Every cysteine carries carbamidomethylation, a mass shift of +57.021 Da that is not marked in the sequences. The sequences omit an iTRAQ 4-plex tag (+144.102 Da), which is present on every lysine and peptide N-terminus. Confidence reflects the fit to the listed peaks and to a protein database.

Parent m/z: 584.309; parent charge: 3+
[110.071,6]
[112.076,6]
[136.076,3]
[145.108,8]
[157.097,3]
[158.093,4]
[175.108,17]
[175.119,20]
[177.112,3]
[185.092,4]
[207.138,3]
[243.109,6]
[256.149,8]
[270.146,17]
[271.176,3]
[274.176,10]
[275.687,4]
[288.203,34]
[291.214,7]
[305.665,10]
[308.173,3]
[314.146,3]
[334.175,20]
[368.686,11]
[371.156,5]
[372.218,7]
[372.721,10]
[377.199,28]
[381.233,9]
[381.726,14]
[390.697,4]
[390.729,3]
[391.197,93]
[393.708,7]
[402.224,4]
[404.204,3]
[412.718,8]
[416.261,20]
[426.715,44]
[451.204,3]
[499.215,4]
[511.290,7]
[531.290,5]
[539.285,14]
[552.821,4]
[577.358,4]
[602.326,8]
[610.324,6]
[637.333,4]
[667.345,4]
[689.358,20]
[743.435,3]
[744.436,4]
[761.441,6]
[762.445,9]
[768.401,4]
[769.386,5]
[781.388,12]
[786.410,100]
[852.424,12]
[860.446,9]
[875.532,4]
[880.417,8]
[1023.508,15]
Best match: WAHAGNAIPSADQIR
Assignment confidence: 0.99
Mods: only the fixed ones; Matched intensity: 68%; Source protein: Protein ERGIC-53 (Lman1, Q9D0F3); Location: 75-89; Organism: Mus musculus; Measured neutral mass: 1749.905 Da; Order taken from the database: W1-A2
Fragment matches: y(1) +R at 175.119; y(2) +I at 288.203; y(3) +Q at 416.261; y(4) +D at 531.290; y(5) +A at 602.326; y(6) +S at 689.358; y(7) +P at 786.410; y(7)++ at 393.708; b(2) +WA at 402.224; b(3) +H at 539.285; b(3)++ at 270.146; b(4) +A at 610.324; b(4)++ at 305.665; b(5) +G at 667.345; b(5)++ at 334.175; b(6) +N at 781.388; b(6)++ at 391.197; b(7) +A at 852.424; b(7)++ at 426.715; y(1)-NH3 at 158.093; y(2)-NH3 at 271.176; y(7)-H2O at 768.401; y(7)-NH3 at 769.386; a(3) at 511.290; internal PS-CO at 157.097; internal PS at 185.092; internal AGN at 243.109; internal AGNA at 314.146; internal PSAD at 371.156; internal PSADQ at 499.215; imm H at 110.071; intact tag at 145.108

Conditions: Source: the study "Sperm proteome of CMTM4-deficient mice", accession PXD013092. Species: Mus musculus. Experimental condition: material: sperm; itraq mix: Cmtm4 knockout and wild type. The digesting enzyme was trypsin. Instrument used: Q Exactive.